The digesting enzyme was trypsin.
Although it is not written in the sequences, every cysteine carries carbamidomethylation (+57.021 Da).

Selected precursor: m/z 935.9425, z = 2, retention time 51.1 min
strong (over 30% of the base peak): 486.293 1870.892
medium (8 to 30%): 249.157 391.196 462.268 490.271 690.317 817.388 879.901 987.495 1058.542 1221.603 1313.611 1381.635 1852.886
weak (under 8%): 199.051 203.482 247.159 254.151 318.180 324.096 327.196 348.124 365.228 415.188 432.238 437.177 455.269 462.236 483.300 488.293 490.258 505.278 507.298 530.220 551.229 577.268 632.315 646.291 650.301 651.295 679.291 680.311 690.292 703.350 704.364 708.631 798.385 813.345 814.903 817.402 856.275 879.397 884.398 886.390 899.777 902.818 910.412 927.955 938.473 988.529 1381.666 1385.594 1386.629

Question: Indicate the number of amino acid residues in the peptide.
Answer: A total of 17 residues.

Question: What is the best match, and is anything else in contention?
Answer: LYGGVCYAGIDTDPELK (confidence 0.99)

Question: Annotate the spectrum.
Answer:
m/z 1870.89: p
m/z 486.29: y4
m/z 987.50: y9
m/z 1381.64: y12
m/z 817.39: y7
m/z 391.20: b4
m/z 1058.54: y10
m/z 1221.60: y11
m/z 249.16: a2
m/z 490.27: b5
m/z 879.90: y16++ isotope
m/z 884.40: b8
m/z 879.40: y16++
m/z 650.30: b6
m/z 1385.59: b13
m/z 813.35: b7

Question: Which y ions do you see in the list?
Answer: y4, y7, y9, y10, y11, y12 and y16.

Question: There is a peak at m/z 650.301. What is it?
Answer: The ion b6 accounts for m/z 650.301: the first 6 residues (LYGGVC), charge 1+.

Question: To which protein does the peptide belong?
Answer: Cytoplasmic polyadenylation element-binding protein 2 (CPEB2, Q7Z5Q1), residues 463 to 479; it is shared, with other genes numbering 2.